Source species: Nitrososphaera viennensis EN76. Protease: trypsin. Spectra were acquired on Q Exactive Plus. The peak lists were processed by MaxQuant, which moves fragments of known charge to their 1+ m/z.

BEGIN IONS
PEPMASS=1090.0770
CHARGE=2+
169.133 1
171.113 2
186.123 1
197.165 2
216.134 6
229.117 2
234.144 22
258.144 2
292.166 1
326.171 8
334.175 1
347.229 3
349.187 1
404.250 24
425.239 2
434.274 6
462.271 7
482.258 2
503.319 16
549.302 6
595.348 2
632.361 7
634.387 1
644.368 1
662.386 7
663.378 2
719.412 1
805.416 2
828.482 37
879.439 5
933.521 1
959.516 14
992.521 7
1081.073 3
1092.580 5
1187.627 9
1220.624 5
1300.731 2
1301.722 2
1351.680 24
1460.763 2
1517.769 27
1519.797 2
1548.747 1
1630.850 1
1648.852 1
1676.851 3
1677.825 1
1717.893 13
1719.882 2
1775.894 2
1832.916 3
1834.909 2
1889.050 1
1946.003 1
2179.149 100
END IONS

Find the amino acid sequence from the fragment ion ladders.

At charge 2+, a precursor m/z of 1090.0770 gives a neutral mass of 2178.139 Da.

y fragments, read from the C-terminus, starting with one water and one proton (19.018):
y2 234.144: +215.126 = a gap that fits K + S (order open)
y3 347.229: +113.085 = L/I
y4 404.250: +57.021 = G
y5 503.319: +99.069 = V
y6 632.361: +129.042 = E
y8 828.482: +196.121 = a gap that fits P + V (order open)
y9 959.516: +131.034 = M
y11 1187.627: +228.111 = a gap that fits D + L/I, or E + V, or M + P (order open)
y12 1300.731: +113.104 = L/I
y13 1460.763: +160.032 = C(+57.02)
y14 1517.769: +57.006 = G
y15 1630.850: +113.081 = L/I
y16 1717.893: +87.043 = S
Final y -> MH+: 461.25 = a stretch of undetermined residues

The b series goes from the N-terminus, and its starting value is a proton (1.007):
b2 292.166: +291.159 = a gap that fits K + Y (order open)
b3 349.187: +57.021 = G
b4 462.271: +113.084 = L/I
b5 549.302: +87.031 = S
b6 662.386: +113.084 = L/I
b7 719.412: +57.026 = G
b8 879.439: +160.027 = C(+57.02)
b9 992.521: +113.082 = L/I
b11 1220.624: +228.103 = a gap that fits D + L/I, or E + V, or M + P, or N + N (order open)
b12 1351.680: +131.056 = M
b? 1676.851: +325.171 = a stretch of undetermined residues

From these steps alone: {291.159}GLSLGC(+57.02)L{228.103}M{196.121}EVGL{215.126}. L = Leu or Ile.

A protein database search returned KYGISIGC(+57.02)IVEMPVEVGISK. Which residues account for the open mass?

Gap 291.159 -> KY (291.158)
Gap 228.103 -> VE (228.111)
Gap 196.121 -> PV (196.121)
Gap 215.126 -> SK (215.127)
Peptide mass: 2178.143 Da (calculated).

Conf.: 99%
Peak assignments: 171.113 int(GI) | 216.134 y2-18 | 229.117 int(VE) | 234.144 y2 | 258.144 int(GIS) | 292.166 b2 | 326.171 int(PVE) | 334.175 int(YGI) | 347.229 y3 | 349.187 b3 | 404.250 y4 | 425.239 int(PVEV) | 434.274 a4 | 462.271 b4 | 482.258 int(PVEVG) | 503.319 y5 | 549.302 b5 | 595.348 int(PVEVGI) | 632.361 y6 | 634.387 a6 | 644.368 b6-18 | 662.386 b6 | 719.412 b7 | 828.482 y8 | 879.439 b8 | 959.516 y9 | 992.521 b9 | 1081.073 precursor-18(2+) | 1187.627 y11 | 1220.624 b11 | 1300.731 y12 | 1351.680 b12 | 1460.763 y13 | 1517.769 y14 | 1630.850 y15 | 1648.852 a15 | 1676.851 b15 | 1717.893 y16 | 1775.894 b16 | 1832.916 b17 | 1946.003 b18 | 2179.149 precursor